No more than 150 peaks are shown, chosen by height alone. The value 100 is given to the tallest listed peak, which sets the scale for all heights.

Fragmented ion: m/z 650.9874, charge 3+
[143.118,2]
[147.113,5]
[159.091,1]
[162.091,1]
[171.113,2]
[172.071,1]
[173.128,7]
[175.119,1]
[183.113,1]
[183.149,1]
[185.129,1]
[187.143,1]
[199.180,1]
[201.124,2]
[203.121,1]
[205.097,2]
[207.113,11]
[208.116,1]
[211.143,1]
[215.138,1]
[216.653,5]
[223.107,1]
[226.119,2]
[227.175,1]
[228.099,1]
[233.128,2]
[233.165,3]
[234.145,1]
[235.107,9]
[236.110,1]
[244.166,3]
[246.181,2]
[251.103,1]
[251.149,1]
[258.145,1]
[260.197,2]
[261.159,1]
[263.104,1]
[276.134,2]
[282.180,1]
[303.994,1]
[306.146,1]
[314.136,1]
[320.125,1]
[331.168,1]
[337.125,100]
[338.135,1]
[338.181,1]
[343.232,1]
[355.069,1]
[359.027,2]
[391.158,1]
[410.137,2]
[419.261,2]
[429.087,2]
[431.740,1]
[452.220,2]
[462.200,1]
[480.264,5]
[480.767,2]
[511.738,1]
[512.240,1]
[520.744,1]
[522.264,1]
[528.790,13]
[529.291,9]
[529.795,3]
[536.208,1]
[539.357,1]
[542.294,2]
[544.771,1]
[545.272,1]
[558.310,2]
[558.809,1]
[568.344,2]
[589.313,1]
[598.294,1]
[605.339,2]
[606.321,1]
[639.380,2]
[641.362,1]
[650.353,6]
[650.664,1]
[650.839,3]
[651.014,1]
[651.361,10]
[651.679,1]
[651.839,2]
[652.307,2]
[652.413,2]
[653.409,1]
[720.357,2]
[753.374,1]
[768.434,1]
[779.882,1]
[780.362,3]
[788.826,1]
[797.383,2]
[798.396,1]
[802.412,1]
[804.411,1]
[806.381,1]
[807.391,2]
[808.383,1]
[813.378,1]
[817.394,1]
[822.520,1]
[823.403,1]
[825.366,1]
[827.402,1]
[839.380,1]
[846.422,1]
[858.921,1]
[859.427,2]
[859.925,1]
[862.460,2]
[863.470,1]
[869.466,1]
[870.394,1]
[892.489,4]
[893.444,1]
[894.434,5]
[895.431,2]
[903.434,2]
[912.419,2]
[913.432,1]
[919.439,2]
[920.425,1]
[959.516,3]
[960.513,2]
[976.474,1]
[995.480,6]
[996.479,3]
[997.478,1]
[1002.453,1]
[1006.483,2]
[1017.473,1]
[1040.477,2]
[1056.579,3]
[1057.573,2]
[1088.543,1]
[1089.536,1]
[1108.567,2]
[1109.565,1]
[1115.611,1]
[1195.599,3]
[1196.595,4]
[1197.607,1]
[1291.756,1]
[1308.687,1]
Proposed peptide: YAASSYLSLTSSDWK(cam)SK (likely, 70%)
Neutral mass: 1949.940 Da
Matched peaks: 147.11 y1, 234.15 y2, 419.26 y3, 605.34 y4, 720.36 y5, 807.39 y6, 894.43 y7, 995.48 y8, 1108.57 y9, 1195.60 y10, 598.29 y10²⁺, 1308.69 y11, 779.88 y13²⁺, 823.40 y14²⁺, 858.92 y15²⁺, 235.11 b2, 306.15 b3, 462.20 b5-H2O, 825.37 b8-H2O, 207.11 a2, 159.09 Imm-W, 208.12 a2 M+1, 236.11 b2 M+1, 859.43 y15²⁺ M+1, 859.93 y15²⁺ M+2, 895.43 y7 M+1, 996.48 y8 M+1, 997.48 y8 M+2, 1109.57 y9 M+1, 1196.60 y10 M+1, 1197.61 y10 M+2

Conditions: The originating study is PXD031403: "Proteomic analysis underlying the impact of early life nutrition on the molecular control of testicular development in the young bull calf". The sample was prepared from Bos taurus. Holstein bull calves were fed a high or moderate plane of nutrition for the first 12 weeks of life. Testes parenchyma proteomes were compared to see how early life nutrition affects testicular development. Conditions of this sample: material: testes parenchyma. Proteolysis was carried out with trypsin. The peptide ions were fragmented by HCD; the mass spectrometer was Q Exactive.